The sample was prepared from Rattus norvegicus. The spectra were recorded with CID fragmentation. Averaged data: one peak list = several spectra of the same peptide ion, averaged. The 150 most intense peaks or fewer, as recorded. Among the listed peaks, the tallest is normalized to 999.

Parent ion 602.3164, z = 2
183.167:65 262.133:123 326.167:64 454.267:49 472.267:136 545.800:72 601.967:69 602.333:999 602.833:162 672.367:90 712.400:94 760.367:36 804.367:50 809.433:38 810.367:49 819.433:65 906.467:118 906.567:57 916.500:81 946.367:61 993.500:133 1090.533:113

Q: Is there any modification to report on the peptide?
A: No.

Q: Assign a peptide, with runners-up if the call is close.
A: LPSSFAEPLDK (0.99)

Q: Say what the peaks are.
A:
* 262.133 = y2
* 454.267 = y4-18
* 472.267 = y4
* 545.800 = y10^2
* 672.367 = y6
* 819.433 = y7
* 906.467 = y8
* 993.500 = y9
* 1090.533 = y10

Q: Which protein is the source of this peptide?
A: Microtubule-associated protein 2 (Map2, P15146), residues 167 to 177.